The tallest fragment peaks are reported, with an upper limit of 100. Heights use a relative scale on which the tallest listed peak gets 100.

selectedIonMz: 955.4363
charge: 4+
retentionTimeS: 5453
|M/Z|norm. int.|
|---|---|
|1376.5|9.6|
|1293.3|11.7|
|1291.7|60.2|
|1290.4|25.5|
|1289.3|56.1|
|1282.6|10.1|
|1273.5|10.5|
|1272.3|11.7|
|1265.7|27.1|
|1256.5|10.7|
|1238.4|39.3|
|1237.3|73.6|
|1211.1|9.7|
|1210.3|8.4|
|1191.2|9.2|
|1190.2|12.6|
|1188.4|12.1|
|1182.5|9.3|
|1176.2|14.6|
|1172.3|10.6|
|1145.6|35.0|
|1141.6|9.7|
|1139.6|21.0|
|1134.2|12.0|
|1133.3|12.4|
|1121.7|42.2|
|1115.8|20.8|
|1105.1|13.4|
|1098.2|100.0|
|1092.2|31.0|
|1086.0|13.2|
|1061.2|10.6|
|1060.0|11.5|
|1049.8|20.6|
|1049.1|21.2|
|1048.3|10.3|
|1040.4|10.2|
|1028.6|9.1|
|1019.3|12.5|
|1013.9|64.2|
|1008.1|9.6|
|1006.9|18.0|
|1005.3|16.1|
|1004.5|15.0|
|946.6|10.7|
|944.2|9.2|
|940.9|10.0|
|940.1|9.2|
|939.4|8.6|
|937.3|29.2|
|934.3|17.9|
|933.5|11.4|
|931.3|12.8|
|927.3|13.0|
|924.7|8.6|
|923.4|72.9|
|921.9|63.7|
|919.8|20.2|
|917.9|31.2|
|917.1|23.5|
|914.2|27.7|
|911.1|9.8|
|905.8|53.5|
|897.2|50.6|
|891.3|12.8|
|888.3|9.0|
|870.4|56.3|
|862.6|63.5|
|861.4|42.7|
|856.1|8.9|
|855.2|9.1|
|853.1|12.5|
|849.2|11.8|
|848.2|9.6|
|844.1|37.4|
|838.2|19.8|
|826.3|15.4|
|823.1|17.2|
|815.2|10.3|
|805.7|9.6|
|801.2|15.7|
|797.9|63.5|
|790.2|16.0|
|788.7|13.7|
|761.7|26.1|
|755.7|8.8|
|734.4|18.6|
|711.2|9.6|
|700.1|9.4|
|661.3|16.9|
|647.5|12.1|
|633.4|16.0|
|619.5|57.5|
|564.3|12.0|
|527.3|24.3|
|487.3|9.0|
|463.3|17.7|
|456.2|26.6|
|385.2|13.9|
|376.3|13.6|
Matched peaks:
- 463.3: y2
- 564.3: y3
- 711.2: y4
- 826.3: y5
- 1237.3: y9
- 619.5: y9^2
- 862.6: y11^2
- 905.8: y12^2
- 1013.9: y14^2
- 1265.7: y19^2
- 844.1: y19^3
- 1098.2: y25^3
- 1121.7: y26^3
- 1145.6: y27^3
- 385.2: b4
- 801.2: b8
- 914.2: b9
- 1190.2: b11
- 1289.3: b12
- 1376.5: b13
- 861.4: b16^2
- 1048.3: b20^2
- 1291.7: b22^2
- 937.3: y6-H2O
- 1172.3: b11-H2O
- 1272.3: b12-NH3
- 897.2: b17^2 or b9-NH3
- 1191.2: b11 13C
- 1238.4: y9 13C
- 1273.5: b12-NH3 13C
- 1290.4: b12 13C
Best match: (+42.01)-AAAEAANC(+57.02)IM(+15.99)EVSC(+57.02)GQAESSEK(+229.16)PNAEDM(+15.99)TSK(+229.16) [0.99]
PTMs: acetylation on the N-terminus, carbamidomethylation on C8, oxidation on M10, carbamidomethylation on C14, a TMT 6/10/11-plex tag on K22, oxidation on M28 and a TMT 6/10/11-plex tag on K31 | Bond coverage: 17 of 30

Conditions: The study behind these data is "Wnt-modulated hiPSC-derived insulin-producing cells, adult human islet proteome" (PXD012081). The sample was prepared from Homo sapiens. Conditions of this sample: run type: fraction series; material: hiPSC-derived pancreatic endocrine cells and adult pancreatic islets (mixed in TMT pool); extract: basic pH reversed-phase peptide fraction. Proteolysis was carried out with trypsin. MS2 spectra: CID, acquired on Orbitrap Fusion. Fragment masses are of low resolution, good to about 0.5 m/z.